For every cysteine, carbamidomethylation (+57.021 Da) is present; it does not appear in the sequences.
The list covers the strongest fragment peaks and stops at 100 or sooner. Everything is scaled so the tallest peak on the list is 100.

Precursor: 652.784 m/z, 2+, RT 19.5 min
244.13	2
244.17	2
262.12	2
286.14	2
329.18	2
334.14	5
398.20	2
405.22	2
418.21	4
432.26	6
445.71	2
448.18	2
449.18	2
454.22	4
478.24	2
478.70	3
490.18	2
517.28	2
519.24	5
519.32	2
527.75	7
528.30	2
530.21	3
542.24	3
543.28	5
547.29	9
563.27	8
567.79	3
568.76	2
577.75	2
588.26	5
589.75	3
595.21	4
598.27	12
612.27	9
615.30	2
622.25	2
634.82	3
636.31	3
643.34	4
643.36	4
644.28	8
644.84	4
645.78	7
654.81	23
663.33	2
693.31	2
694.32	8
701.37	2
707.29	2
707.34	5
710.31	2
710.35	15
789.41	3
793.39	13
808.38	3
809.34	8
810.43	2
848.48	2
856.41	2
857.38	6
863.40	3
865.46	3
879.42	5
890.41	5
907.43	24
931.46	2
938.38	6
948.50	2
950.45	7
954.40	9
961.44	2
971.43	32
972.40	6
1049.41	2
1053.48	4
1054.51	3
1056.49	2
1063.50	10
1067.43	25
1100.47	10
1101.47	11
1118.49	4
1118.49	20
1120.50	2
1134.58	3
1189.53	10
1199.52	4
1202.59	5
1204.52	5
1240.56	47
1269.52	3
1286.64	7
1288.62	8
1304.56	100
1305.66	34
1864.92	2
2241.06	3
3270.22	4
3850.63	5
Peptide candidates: {"DAFNM(+15.99)YDKER": "confident, 99%"}
Modified residues: oxidation on M5; Chemical formula: C55H81N15O20S; Theoretical neutral mass: 1303.5503 Da; Matched intensity: 37%; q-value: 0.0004; Precursor neutral mass: 1303.553 Da
Peaks accounted for:
ion	m/z
b3	334.14
y3	432.26
b4	448.18
y4	547.29
b5	595.21
y5	710.35
y6-CH4SO	793.39
y6	857.38
y7-CH4SO	907.43
y7-NH3	954.40
y7	971.43
y8-NH3	1101.47
y8	1118.49
y9	1189.53
prec	1304.56

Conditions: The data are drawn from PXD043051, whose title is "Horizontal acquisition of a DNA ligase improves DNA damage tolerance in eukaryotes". Derived from Adineta vaga. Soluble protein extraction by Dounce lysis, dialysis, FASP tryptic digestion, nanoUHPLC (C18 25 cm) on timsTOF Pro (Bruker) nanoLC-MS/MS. Conditions of this sample: material: whole animal soluble protein extract. Proteins were digested with trypsin. Measured on timsTOF Pro.